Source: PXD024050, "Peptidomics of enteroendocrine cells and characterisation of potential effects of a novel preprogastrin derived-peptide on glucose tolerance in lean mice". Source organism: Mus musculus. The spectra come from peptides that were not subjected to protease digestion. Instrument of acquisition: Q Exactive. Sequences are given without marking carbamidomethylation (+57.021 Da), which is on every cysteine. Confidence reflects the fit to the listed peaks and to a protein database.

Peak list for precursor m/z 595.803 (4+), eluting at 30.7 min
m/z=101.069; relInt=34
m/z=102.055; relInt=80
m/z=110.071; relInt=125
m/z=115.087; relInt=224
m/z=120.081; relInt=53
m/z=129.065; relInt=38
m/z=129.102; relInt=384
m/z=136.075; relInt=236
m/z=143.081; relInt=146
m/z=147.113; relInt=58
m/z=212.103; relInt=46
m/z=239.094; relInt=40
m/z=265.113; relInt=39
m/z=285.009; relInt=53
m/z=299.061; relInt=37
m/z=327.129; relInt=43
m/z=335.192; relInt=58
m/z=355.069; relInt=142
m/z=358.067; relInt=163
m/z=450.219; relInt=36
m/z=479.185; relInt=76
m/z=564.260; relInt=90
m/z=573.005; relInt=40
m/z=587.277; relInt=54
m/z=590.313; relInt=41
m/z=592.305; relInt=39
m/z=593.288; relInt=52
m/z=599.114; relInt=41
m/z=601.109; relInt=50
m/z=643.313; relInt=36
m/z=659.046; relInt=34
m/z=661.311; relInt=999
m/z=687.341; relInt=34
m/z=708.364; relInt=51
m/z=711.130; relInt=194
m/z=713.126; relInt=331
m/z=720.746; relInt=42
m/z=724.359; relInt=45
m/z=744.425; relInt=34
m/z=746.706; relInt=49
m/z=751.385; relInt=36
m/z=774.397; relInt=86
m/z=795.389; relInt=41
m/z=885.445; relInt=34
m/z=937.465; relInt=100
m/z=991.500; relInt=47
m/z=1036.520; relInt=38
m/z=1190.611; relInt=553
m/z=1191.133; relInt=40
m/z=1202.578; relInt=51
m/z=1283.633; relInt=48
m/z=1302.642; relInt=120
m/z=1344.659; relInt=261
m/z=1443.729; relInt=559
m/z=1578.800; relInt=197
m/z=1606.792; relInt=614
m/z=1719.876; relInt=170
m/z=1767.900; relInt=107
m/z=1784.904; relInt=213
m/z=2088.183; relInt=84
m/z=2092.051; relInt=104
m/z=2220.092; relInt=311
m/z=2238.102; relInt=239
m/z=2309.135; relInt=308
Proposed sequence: AAEQNVSKLHHEVYLPNDTSK
Match confidence: near certain
Mods: none
Molecular formula: C103H162N30O35
Theoretical neutral mass: 2379.1819 Da
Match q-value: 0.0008
Source protein: Unconventional myosin-VIIb (Myo7b, Q99MZ6)
Stretches of unproven order: E3-V6, S7-H10, H11-E12, T19-S20
Annotated peaks:
102.055 → immonium E
110.071 → immonium H
115.087 → a(2)+
129.102 → y(1)-H2O+
136.075 → immonium Y
143.081 → b(2)+
147.113 → y(1)+
212.103 → int PN
327.129 → int PND
335.192 → y(3)+
450.219 → y(4)+
564.260 → y(5)+
661.311 → y(6)+
746.706 → y(19)+++
774.397 → y(7)+
795.389 → b(14)-NH3++
937.465 → y(8)+
1036.520 → y(9)+
1302.642 → y(11)+
1344.659 → b(12)+
1443.729 → b(13)+
1578.800 → a(14)+
1606.792 → b(14)+
1719.876 → b(15)+
1767.900 → y(15)+
2092.051 → y(18)-NH3+
2220.092 → y(19)-H2O+
2238.102 → y(19)+
2309.135 → y(20)+